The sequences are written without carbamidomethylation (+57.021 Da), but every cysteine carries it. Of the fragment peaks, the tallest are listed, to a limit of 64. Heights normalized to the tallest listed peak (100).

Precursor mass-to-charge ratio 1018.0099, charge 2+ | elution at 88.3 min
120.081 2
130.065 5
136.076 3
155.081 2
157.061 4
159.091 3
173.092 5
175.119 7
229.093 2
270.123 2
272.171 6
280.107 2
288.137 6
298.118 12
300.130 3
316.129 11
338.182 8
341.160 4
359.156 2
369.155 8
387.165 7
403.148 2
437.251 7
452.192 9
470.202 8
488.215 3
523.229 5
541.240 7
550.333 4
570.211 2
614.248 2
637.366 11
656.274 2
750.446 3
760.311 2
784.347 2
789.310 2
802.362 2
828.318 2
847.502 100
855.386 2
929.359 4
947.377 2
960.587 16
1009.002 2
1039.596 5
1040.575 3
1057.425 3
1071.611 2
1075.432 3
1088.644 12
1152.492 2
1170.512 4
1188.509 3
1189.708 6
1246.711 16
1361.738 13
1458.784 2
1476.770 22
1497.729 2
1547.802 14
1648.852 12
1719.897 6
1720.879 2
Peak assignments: {"175.119": "y1+ +R", "338.182": "y2+ +Y", "437.251": "y3+ +V", "550.333": "y4+ +L", "637.366": "y5+ +S", "750.446": "y6+ +I", "847.502": "y7+ +P", "960.587": "y8+ +I", "1088.644": "y9+ +Q", "1246.711": "y11+ +GT", "1361.738": "y12+ +D", "1476.770": "y13+ +D", "1547.802": "y14+ +A", "1648.852": "y15+ +T", "1719.897": "y16+ +A", "316.129": "b2+ +EW", "387.165": "b3+ +A", "488.215": "b4+ +T", "789.310": "b7+ +ADD", "947.377": "b9+ +GT", "1075.432": "b10+ +Q", "1188.509": "b11+ +I", "1071.611": "y9-NH3+", "298.118": "b2-H2O+", "369.155": "b3-H2O+", "470.202": "b4-H2O+", "541.240": "b5-H2O+", "656.274": "b6-H2O+", "828.318": "b8-H2O+", "929.359": "b9-H2O+", "1057.425": "b10-H2O+", "1170.512": "b11-H2O+", "288.137": "a2+", "1009.002": "p-H2O++", "155.081": "int AT-H2O", "173.092": "int AT", "359.156": "int ATAD", "403.148": "int TADD", "136.076": "imm. Y", "159.091": "imm. W"}
Sequence: EWATADDGTQIPISLVYR
Match probability: 99%
Chemical formula: C91H139N23O30
Monoisotopic mass: 2034.0058 Da
Matched intensity: 82%
Backbone bonds with an ion: 15 of 17
Measured neutral mass: 2034.005 Da
Residues whose order the peaks leave open: E1-W2, G8-T9

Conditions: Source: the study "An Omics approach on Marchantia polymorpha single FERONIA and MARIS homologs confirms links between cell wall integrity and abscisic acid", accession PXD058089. Sample origin: Marchantia polymorpha. Conditions of this sample: run type: fraction series; material: thallus with rhizoids; pooled conditions: Tak-1, Tak-2, Mpfer-1, Mpmri-1; extract: strong cation exchange fractionation; fraction: SCX fraction 6. Proteins were subjected to digestion with trypsin. Precursors were fragmented using HCD; instrument: Q Exactive Plus.